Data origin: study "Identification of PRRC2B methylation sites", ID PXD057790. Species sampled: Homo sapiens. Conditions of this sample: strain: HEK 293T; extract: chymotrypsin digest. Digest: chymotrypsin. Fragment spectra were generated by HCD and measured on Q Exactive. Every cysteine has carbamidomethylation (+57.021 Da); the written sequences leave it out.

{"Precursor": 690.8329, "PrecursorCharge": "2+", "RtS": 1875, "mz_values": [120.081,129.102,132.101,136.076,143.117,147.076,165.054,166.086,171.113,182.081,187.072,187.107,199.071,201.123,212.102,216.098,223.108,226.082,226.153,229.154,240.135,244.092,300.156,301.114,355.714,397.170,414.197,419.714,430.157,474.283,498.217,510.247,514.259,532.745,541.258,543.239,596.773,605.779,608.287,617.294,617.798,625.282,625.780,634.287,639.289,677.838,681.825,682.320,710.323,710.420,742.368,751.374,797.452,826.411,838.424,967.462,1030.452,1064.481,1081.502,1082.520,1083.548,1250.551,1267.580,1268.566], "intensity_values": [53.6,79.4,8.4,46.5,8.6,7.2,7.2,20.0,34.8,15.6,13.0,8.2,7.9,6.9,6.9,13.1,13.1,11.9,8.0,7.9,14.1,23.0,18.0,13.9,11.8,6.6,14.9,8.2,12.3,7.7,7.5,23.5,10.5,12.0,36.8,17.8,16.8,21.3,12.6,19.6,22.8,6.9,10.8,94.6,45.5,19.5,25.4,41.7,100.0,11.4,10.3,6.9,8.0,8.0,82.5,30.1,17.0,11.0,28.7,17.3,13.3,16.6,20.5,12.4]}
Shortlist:
* IGENEKAERMGF (confidence 0.99)
Modifications: none
Formula: C58H93N17O20S
Calculated monoisotopic mass: 1379.6503 Da
Matched intensity: 70%
Backbone bonds with an ion: 11 of 11
Protein: Double-stranded RNA-specific adenosine deaminase (ADAR, P55265)
Taxon: Homo sapiens
Precursor neutral mass: 1379.651 Da
Annotation:
- immonium F, 120.081
- a2, 143.117
- y1, 166.086
- b2, 171.113
- internal-GE, 187.072
- internal-EN-CO, 216.098
- y2, 223.108
- internal-EN-H2O, 226.082
- internal-EN, 244.092
- b3, 300.156
- internal-GEN, 301.114
- b4-NH3, 397.170
- b4, 414.197
- y7^2+, 419.714
- internal-GENE, 430.157
- y4, 510.247
- b9^2+, 514.259
- y9-NH3^2+, 532.745
- y9^2+, 541.258
- b5, 543.239
- y10-H2O^2+, 596.773
- y10^2+, 605.779
- b11^2+, 608.287
- y11-H2O^2+, 625.282
- y11-NH3^2+, 625.780
- y11^2+, 634.287
- y5, 639.289
- prec-H2O^2+, 681.825
- prec-NH3^2+, 682.320
- y6, 710.323
- b7, 742.368
- y7, 838.424
- y8, 967.462
- y9-NH3, 1064.481
- y9, 1081.502
- y11-NH3, 1250.551
- y11, 1267.580